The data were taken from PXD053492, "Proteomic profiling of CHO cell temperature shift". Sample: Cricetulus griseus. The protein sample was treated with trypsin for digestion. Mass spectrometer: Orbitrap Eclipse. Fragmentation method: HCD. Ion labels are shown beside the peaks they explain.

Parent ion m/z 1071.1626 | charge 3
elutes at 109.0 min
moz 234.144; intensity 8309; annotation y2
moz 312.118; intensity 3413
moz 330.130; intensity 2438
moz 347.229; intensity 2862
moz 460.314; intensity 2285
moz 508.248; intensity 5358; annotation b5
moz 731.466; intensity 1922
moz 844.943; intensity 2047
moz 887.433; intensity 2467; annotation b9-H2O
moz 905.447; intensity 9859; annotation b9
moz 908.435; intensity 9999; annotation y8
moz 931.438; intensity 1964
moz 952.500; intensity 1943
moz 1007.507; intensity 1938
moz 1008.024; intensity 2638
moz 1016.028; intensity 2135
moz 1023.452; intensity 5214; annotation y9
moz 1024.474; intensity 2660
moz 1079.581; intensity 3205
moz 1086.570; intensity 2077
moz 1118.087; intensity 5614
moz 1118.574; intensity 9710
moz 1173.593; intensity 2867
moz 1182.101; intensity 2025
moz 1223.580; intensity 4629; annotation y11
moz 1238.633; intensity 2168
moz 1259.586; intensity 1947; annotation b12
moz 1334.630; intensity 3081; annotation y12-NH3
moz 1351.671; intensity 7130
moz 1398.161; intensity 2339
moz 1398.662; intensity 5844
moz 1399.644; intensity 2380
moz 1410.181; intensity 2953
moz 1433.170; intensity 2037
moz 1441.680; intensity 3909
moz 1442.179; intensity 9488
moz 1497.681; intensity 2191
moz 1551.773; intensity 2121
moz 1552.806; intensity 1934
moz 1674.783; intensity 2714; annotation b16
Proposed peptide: HGALEPATQPQETQDAWQSLDPFDSLDSK (0.90)
Elemental formula: C139H207N37O51
Monoisotopic mass: 3210.4742 Da
Mass error: -2.6 ppm
Share of listed intensity explained: 35%
Backbone bonds with an ion: 8 of 28
Protein match: Condensin-2 complex subunit H2 (Ncaph2, G3I2W4)
Position in protein: 294-322
Organism: Cricetulus griseus